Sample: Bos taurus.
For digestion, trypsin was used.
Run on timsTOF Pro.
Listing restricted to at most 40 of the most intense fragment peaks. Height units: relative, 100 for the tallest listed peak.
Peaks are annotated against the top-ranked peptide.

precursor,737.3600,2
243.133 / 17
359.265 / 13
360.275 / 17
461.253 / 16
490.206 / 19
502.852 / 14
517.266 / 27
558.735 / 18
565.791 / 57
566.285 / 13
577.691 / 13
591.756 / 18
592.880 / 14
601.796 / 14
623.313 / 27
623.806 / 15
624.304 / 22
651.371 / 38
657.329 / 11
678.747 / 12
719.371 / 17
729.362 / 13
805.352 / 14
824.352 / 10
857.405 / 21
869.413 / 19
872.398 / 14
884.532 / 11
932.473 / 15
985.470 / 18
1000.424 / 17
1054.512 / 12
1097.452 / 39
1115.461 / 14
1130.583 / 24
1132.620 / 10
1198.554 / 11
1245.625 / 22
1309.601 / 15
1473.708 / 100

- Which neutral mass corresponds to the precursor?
  Computed: 1472.705 Da. Method: (m/z − 1.00728) × 2.

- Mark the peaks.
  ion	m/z
y10²⁺	565.791
b10-H2O	1097.452
y5	651.371
y11²⁺	623.313
y9²⁺	517.266
y10	1130.583
y11	1245.625
y8	932.473
b12-H2O	1309.601
b8-H2O	805.352
b10	1115.461
y3	359.265

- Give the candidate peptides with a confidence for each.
  EVDPTGHSYELVK
How sure: 99%

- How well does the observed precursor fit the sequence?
  The mass error is -6.3 ppm, as the calculated m/z is 737.3646.